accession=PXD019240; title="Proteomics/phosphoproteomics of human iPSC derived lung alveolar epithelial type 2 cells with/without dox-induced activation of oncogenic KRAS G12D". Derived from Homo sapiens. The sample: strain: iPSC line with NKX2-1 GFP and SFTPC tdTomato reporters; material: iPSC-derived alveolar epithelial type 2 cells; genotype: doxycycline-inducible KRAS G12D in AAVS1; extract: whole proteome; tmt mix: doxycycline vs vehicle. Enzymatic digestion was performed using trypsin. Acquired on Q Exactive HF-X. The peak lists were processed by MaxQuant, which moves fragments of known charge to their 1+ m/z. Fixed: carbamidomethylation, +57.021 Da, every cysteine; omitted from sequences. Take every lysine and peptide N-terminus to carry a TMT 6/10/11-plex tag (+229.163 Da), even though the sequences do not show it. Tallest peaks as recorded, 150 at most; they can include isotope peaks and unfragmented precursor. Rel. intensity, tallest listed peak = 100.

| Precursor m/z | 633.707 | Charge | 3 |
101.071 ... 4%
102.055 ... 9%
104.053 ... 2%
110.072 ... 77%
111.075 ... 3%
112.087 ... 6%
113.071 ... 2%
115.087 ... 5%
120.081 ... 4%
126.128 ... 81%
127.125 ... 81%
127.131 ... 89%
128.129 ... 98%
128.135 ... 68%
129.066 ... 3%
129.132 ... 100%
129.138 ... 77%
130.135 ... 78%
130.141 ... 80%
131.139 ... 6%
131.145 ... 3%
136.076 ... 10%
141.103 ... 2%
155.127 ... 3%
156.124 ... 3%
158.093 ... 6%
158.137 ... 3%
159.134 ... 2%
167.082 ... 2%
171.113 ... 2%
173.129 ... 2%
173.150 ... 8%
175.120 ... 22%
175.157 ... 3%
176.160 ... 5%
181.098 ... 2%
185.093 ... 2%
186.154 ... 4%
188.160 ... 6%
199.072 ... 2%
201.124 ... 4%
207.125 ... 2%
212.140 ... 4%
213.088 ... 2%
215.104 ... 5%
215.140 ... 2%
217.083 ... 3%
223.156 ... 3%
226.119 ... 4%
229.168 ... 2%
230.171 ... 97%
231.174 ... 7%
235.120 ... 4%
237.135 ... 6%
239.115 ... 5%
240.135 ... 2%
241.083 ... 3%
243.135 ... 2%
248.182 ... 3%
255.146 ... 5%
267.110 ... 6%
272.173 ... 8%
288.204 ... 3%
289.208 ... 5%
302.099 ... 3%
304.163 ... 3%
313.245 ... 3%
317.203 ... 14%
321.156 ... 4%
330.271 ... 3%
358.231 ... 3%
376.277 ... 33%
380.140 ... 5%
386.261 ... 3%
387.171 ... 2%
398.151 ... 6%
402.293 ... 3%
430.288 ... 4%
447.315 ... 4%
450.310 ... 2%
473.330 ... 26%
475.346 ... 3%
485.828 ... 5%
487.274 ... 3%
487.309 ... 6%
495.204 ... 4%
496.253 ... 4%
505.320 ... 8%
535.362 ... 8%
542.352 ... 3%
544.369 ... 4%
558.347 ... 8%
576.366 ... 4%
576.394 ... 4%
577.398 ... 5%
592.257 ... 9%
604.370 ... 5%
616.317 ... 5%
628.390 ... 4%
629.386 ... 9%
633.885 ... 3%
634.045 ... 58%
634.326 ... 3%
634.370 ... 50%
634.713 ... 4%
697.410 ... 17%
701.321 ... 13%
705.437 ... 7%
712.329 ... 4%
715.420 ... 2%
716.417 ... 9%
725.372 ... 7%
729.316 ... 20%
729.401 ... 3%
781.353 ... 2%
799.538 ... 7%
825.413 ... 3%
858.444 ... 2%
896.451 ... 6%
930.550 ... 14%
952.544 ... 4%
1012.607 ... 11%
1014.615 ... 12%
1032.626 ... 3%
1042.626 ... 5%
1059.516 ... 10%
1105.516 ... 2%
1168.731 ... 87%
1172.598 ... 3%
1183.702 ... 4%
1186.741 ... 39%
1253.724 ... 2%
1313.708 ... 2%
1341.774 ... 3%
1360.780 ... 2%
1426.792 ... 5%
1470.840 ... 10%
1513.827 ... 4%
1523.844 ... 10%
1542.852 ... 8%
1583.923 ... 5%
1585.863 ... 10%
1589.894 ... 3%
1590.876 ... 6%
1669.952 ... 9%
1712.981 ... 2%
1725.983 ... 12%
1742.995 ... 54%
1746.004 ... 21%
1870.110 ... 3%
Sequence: SIGAASPRPQSLEK
Estimated probability: 90%
Modified residues: only the fixed ones | Formula: C77[13C]8H145N21[15N]2O25 | Explained intensity: 52% | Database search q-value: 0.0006 | Species: Homo sapiens | Observed mass: 1898.099 Da
Matched peaks:
* 129.13 = tag reporter
* 128.13 = tag reporter
* 230.17 = cleaved tag
* 127.13 = tag reporter
* 127.13 = tag reporter
* 126.13 = tag reporter
* 130.14 = tag reporter
* 130.14 = tag reporter
* 129.14 = tag reporter
* 128.14 = tag reporter
* 376.28 = y1
* 317.20 = b1
* 930.55 = y6
* 1523.84 = b13
* 629.39 = b5
* 102.06 = immonium E
* 716.42 = b6
* 558.35 = b4
* 505.32 = y2
* 231.17 = cleaved tag 13C
* 705.44 = y4
* 112.09 = immonium R-NH3
* 487.31 = b3
* 131.14 = tag reporter
* 289.21 = a1
* 952.54 = b8-NH3
* 101.07 = immonium Q
* 430.29 = b2
* 1183.70 = y8
* 131.15 = tag reporter
* 1341.77 = y10
* 402.29 = a2